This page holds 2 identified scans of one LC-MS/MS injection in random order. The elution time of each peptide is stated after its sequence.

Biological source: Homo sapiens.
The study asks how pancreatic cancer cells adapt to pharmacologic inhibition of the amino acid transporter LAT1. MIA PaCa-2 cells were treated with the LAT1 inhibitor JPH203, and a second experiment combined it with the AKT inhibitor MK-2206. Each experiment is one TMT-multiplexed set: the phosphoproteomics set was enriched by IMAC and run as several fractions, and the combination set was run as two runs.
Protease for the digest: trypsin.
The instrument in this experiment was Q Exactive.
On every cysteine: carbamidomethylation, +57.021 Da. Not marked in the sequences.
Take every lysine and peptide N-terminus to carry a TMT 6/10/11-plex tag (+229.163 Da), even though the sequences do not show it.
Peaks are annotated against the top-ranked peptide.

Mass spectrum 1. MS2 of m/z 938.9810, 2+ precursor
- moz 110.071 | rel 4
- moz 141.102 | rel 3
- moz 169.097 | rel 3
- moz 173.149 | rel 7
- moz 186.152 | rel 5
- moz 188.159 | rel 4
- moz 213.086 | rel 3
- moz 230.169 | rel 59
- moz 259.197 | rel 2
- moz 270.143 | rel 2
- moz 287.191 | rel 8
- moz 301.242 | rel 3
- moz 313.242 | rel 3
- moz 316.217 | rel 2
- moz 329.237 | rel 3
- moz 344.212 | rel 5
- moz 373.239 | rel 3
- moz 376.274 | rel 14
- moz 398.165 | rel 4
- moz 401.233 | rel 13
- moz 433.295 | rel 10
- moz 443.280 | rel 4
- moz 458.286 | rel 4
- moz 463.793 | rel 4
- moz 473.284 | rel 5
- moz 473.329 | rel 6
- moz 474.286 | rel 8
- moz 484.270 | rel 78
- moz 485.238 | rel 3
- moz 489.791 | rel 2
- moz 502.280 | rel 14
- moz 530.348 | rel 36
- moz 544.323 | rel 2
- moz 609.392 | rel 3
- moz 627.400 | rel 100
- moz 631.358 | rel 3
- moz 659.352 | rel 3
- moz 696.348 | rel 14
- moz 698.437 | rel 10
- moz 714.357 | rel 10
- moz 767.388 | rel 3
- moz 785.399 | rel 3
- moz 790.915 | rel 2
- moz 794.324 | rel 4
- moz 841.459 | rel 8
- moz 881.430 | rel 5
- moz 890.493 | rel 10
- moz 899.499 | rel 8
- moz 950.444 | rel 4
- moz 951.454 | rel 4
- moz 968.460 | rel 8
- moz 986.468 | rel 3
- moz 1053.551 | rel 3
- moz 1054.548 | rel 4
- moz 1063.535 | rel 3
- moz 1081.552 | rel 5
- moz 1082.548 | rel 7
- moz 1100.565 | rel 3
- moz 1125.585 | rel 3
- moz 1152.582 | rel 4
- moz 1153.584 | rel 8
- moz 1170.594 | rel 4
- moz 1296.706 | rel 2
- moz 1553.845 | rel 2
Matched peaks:
- y1, 376.274
- y2, 433.295
- y3, 530.348
- y4, 627.400
- y5, 698.437
- b1, 287.191
- b2, 344.212
- b3, 401.233
- b4, 502.280
- b6, 714.357
- b7, 785.399
- y4-H2O, 609.392
- b4-H2O, 484.270
- b6-H2O, 696.348
- b8-H2O, 881.430
- b9-H3PO4, 968.460
- b10-H3PO4, 1081.552
- b11-H3PO4, 1152.582
- a1, 259.197
- a2, 316.217
- a3, 373.239
- a4, 474.286
- int. AP-CO, 141.102
- int. AP, 169.097
- int. PD, 213.086
- int. PDAN, 398.165
- cleaved tag, 230.169
ID: GGGTPDANS(+79.97)LAPPGK (prob. 90%); else GGGT(+79.97)PDANSLAPPGK (prob. 10%)
Recorded at 56.8 min

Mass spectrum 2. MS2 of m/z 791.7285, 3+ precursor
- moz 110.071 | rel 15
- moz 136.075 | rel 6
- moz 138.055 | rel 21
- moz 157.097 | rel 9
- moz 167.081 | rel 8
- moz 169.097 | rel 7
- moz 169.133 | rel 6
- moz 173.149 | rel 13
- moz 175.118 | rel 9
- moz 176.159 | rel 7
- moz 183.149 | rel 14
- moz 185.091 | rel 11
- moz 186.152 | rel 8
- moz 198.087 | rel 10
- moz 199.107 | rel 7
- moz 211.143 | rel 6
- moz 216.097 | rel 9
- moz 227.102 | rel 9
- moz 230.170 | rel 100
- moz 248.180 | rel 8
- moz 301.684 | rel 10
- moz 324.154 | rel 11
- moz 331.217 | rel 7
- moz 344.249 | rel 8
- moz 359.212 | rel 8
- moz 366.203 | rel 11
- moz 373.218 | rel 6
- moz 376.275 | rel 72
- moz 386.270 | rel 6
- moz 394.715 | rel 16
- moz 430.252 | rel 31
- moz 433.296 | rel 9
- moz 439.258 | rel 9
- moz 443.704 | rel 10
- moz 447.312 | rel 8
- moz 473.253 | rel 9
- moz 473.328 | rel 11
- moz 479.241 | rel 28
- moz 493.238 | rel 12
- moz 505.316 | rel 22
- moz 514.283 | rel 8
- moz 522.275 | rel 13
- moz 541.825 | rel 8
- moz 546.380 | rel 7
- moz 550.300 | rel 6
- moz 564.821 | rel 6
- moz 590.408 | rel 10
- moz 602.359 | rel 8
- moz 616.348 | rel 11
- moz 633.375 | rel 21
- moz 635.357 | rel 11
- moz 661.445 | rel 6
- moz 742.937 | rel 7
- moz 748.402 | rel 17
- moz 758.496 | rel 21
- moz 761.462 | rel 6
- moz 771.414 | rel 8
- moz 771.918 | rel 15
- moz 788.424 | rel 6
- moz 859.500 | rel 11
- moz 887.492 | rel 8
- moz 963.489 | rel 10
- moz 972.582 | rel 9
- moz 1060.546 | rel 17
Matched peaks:
- y1, 376.275
- y2, 505.316
- y3, 633.375
- y4, 748.402
- y6, 963.489
- y7, 1060.546
- b1, 386.270
- b5++, 443.704
- b6++, 493.238
- y3-NH3, 616.348
- b3-H3PO4, 602.359
- b3-H3PO4++, 301.684
- b4-H3PO4++, 366.203
- b5-H3PO4, 788.424
- b5-H3PO4++, 394.715
- b6-H3PO4, 887.492
- b8-H3PO4++, 564.821
- cleaved tag, 230.170
ID: RFS(+79.97)EGVLQSPSQDQEK (prob. 90%)
Recorded at 63.7 min